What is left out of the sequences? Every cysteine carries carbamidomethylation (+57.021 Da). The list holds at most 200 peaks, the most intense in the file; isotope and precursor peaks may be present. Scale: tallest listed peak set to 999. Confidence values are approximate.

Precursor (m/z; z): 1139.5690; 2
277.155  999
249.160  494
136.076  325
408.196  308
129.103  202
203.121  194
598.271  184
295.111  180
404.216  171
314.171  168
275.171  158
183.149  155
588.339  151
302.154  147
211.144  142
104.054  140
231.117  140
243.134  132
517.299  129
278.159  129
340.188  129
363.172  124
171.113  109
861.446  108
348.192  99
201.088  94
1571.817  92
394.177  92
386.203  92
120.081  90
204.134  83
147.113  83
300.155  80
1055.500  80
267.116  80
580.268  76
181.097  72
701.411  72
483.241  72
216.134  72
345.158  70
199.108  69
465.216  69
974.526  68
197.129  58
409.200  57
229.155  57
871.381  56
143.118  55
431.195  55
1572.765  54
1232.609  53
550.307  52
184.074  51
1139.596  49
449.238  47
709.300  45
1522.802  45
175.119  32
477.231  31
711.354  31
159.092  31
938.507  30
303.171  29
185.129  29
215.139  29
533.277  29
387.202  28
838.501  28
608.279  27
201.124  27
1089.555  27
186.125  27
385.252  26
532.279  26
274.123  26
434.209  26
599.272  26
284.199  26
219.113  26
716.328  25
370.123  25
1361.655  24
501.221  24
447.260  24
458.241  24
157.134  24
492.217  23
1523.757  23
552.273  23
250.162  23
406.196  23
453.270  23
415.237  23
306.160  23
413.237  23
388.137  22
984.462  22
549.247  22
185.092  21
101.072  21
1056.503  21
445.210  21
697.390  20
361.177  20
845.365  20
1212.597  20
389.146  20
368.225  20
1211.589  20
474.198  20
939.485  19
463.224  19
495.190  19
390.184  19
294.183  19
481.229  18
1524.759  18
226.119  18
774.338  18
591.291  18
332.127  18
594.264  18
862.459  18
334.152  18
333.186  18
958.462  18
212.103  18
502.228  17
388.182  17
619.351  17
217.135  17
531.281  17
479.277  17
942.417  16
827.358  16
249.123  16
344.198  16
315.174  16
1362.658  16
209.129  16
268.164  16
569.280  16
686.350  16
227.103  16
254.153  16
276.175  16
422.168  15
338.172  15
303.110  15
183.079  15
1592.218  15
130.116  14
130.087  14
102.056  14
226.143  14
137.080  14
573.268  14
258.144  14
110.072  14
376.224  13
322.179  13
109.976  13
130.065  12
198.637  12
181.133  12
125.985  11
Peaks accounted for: 102.056 = imm E | 104.054 = imm M | 129.103 = y1-H2O | 130.087 = y1-NH3 | 136.076 = imm Y | 137.080 = imm Y M+1 | 143.118 = int(VA-CO) | 147.113 = y1 | 157.134 = int(LA-CO) | 171.113 = int(VA) | 183.149 = int(PL-CO) | 185.129 = int(LA) | 186.125 = y2-H2O | 199.108 = int(EP-CO) | 201.088 = int(AE) | 203.121 = int(MV-CO) | 204.134 = y2 | 211.144 = int(PL) | 215.139 = int(LE-CO) | 227.103 = int(EP) | 231.117 = int(MV) | 243.134 = int(LE) | 249.160 = a2 | 250.162 = a2 M+1 | 258.144 = y3-NH3 | 267.116 = int(YM-CO) | 274.123 = int(LC) | 275.171 = y3 | 276.175 = y3 M+1 | 277.155 = b2 | 278.159 = b2 M+1 | 295.111 = int(YM) | 300.155 = int(VAE) | 302.154 = int(MVA) | 314.171 = int(AIE) | 315.174 = int(AIE) M+1 | 340.188 = int(EPL) | 345.158 = int(CLA) | 370.123 = int(EE(me)D-H2O) | 386.203 = y4-H2O | 388.137 = int(EE(me)D) | 389.146 = int(DLC) | 390.184 = b3-H2O | 394.177 = int(YMV) | 404.216 = y4 | 408.196 = b3 | 409.200 = b3 M+1 | 431.195 = int(MVAE) | 458.241 = int(LCLA) | 465.216 = int(YMVA) | 483.241 = int(PLEE(me)) | 501.221 = int(LEE(me)D) | 517.299 = y5 | 588.339 = y6 | 598.271 = int(PLEE(me)D) | 599.272 = int(PLEE(me)D) M+1 | 701.411 = y7 | 711.354 = int(PLEE(me)DL) | 861.446 = y8 | 974.526 = y9 | 1089.555 = y10 | 1232.609 = y11 | 1361.655 = y12 | 1362.658 = y12 M+1 | 1571.817 = y14
Top candidate: LYMVAEPLEE(me)DLCLAIEAGK
Probability: 80%
Runners-up: anything else 20%
Precursor neutral mass: 2277.123 Da

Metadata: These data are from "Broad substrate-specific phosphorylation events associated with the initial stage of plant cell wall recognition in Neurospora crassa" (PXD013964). Sampled organism(s): Neurospora crassa. Conditions of this sample: strain: FGSC 2489; genotype: wild type; medium: Vogel's salts, pre-grown on 2% sucrose; treatment: D-galacturonic acid + L-rhamnose; dose: 1 mM each; time: 2 minute. The peptides come from proteins digested with trypsin. Instrument: Q Exactive.